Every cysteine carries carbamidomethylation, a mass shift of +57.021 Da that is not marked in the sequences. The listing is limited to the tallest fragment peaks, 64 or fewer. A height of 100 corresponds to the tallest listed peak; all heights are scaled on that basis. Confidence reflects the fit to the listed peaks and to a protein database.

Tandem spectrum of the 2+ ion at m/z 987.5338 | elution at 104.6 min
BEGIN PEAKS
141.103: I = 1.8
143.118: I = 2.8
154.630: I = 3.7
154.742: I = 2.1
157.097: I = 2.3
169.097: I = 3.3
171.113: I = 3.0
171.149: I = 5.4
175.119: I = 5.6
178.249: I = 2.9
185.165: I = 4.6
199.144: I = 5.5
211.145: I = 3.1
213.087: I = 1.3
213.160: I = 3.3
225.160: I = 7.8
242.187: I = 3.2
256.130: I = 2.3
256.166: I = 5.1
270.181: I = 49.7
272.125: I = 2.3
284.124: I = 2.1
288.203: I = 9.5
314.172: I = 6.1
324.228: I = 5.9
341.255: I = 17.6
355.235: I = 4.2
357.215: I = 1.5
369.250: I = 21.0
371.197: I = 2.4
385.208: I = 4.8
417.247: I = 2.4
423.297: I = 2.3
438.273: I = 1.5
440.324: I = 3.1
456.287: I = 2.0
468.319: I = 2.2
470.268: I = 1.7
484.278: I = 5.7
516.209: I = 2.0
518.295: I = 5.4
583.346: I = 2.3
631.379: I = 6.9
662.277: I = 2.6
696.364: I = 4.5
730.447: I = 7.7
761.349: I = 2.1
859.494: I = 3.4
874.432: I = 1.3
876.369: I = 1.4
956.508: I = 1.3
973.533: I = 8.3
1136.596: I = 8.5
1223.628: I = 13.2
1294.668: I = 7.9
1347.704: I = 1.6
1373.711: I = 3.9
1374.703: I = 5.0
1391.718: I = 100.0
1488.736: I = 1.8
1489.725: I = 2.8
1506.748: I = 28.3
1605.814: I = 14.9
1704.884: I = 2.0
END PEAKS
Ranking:
1) VGIVVDPASYNEVLTELR - almost certain
Modifications: none; Theoretical neutral mass: 1973.0470 Da; Precursor error: +3.1 ppm; Share of listed intensity explained: 85%; Bond coverage: 16 of 17; Measured neutral mass: 1973.053 Da
Ions assigned:
175.12,y1
288.20,y2
417.25,y3
518.30,y4
631.38,y5
730.45,y6
859.49,y7
973.53,y8
1136.60,y9
1223.63,y10
1294.67,y11
1391.72,y12
696.36,y12++
1506.75,y13
1605.81,y14
1704.88,y15
157.10,b2
270.18,b3
369.25,b4
468.32,b5
583.35,b6
956.51,y8-NH3
1373.71,y12-H2O
1374.70,y12-NH3
1488.74,y13-H2O
1489.73,y13-NH3
242.19,a3
341.26,a4
440.32,a5
141.10,int(PA-CO)
143.12,int(GI-CO)
169.10,int(PA)
171.11,int(GI)
171.15,int(VV-CO)
185.17,int(IV-CO)
199.14,int(VV)
213.09,int(DP)
213.16,int(IV)
256.13,int(PAS)
284.12,int(DPA)
314.17,int(VVD)
662.28,int(PASYNE)

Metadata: The sample derives from Moorella thermoacetica ATCC 39073. The sample: strain: ATCC 39073. Proteolysis was carried out with trypsin. Setup: Orbitrap Fusion Lumos, HCD.